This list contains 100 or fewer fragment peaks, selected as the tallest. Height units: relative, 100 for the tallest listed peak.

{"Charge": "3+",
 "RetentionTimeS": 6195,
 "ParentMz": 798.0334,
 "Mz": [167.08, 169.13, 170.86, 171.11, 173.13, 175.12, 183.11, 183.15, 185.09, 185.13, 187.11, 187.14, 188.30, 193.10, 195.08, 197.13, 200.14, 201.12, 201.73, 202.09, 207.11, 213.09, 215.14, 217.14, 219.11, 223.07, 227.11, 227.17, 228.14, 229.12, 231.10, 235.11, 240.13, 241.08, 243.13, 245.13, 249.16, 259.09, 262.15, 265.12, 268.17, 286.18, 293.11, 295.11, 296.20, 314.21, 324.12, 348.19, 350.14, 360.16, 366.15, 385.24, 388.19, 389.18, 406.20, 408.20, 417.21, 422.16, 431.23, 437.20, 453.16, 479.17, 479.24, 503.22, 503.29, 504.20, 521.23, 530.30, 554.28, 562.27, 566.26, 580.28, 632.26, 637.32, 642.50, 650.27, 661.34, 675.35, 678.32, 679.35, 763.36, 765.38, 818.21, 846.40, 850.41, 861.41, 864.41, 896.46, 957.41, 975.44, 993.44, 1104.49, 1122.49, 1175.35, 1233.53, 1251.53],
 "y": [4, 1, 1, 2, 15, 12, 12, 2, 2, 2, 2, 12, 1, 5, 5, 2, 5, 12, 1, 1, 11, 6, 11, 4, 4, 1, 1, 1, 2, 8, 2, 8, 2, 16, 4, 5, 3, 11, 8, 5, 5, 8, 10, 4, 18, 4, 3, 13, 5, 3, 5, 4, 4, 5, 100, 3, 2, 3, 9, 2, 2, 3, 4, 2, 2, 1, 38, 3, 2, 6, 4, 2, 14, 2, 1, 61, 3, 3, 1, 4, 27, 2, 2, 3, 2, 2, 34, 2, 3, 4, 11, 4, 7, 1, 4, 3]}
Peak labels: 173.13 is a2, 175.12 is y1, 183.11 is b2-H2O, 185.13 is int(LA), 187.14 is int(TL-CO), 197.13 is int(TL-H2O), 201.12 is b2, 207.11 is int(AY-CO), 213.09 is int(ET-H2O), 215.14 is int(TL), 229.12 is int(ID), 231.10 is int(ET), 235.11 is int(AY), 241.08 is int(EE-H2O), 243.13 is int(LE), 245.13 is y2-NH3, 259.09 is int(EE), 262.15 is y2, 265.12 is int(YE-CO), 268.17 is int(TLA-H2O), 286.18 is int(TLA), 293.11 is int(YE), 295.11 is int(YM), 296.20 is b3-H2O, 314.21 is b3, 350.14 is int(DAY), 360.16 is int(MID), 366.15 is int(AYM), 385.24 is b4, 388.19 is y4-H2O, 389.18 is y4-NH3, 406.20 is y4, 408.20 is int(YMI), 422.16 is int(YEE), 479.17 is int(DAYE), 503.22 is y5-H2O, 504.20 is y5-NH3, 521.23 is y5, 530.30 is b5-H2O, 632.26 is y6-H2O, 650.27 is y6, 661.34 is b6-H2O, 679.35 is b6, 763.36 is y7, 846.40 is y8-H2O, 864.41 is y8, 975.44 is y9-H2O, 993.44 is y9, 1104.49 is y10-H2O, 1122.49 is y10, 1233.53 is y11-H2O, 1251.53 is y11
Call: VTLAYMIDAYEEETLEDGSSR (prob. 99%)
Calculated mass: 2391.0788 Da | Mass error: -0.2 ppm | Matched intensity: 82% | Cleavages seen: 14 of 20 | From protein: Glycine--tRNA ligase (glyS, A0A0B6AN91) | Location: 336-356 | Protein's organism: Priestia megaterium | Precursor neutral mass: 2391.078 Da

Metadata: The analysed material came from Priestia megaterium NBRC 15308 = ATCC 14581. The peptides result from digestion with trypsin. Analysis was carried out on Q Exactive.